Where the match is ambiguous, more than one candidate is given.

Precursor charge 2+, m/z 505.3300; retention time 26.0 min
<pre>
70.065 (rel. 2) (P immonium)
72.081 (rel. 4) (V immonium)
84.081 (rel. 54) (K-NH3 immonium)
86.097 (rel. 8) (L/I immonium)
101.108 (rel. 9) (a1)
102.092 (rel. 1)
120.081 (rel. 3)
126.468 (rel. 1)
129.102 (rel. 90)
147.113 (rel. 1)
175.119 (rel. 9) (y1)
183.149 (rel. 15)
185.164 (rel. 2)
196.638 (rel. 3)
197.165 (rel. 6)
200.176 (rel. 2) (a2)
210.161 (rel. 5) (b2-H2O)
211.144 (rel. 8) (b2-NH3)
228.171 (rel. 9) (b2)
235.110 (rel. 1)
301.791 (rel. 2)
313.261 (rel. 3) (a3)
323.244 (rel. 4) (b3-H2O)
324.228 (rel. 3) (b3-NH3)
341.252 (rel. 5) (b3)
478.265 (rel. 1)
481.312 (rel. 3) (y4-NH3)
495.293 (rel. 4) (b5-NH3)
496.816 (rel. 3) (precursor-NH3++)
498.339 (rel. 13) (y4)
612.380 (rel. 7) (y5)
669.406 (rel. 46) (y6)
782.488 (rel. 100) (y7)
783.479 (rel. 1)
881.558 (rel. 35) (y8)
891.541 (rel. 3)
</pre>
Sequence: KVIGNPLLR
Est. probability: 0.99
Runners-up: none
Modified residues: none
Formula: C46H84N14O11
Theoretical neutral mass: 1008.6444 Da
Matched intensity: 72%
Bond coverage: 6 of 8
Measured neutral mass: 1008.645 Da
Order taken from the database: P6-L8

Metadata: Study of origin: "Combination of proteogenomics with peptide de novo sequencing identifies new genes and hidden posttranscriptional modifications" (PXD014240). In terms of species, the sample is from Sordaria macrospora. Conditions of this sample: strain: R19027 (wild type); genotype: wild type; genome: PRJNA391581; material: mycelium; time: 7 days; medium: BMM liquid medium; method: trypsin digestion, pH 8. Digest: trypsin.